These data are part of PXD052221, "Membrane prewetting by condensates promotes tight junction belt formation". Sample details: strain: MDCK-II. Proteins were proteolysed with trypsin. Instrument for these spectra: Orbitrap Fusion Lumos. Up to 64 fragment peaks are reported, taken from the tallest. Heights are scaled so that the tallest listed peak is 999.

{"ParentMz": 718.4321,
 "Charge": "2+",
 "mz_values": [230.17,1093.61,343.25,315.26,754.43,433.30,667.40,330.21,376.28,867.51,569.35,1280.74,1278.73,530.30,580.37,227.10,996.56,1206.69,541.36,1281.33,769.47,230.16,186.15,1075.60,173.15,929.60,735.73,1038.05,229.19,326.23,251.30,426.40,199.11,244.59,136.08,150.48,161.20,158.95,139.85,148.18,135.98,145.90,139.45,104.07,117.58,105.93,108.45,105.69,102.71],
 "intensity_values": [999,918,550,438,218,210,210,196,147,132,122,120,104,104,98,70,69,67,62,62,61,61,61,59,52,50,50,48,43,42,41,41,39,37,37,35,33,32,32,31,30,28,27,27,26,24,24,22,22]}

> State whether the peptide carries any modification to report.
Yes, a TMT 6/10/11-plex tag on the N-terminus and a TMT 6/10/11-plex tag on K9.

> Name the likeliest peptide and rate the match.
(+229.16)-LPELSSFGK(+229.16) - 99%

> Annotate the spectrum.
[(199.11, "internal-PE-CO"), (227.10, "internal-PE"), (230.17, "intact tag"), (315.26, "a1"), (343.25, "b1"), (376.28, "y1"), (433.30, "y2"), (541.36, "a3"), (569.35, "b3"), (580.37, "y3"), (667.40, "y4"), (754.43, "y5"), (769.47, "b5"), (867.51, "y6"), (996.56, "y7"), (1075.60, "y8-H2O"), (1093.61, "y8")]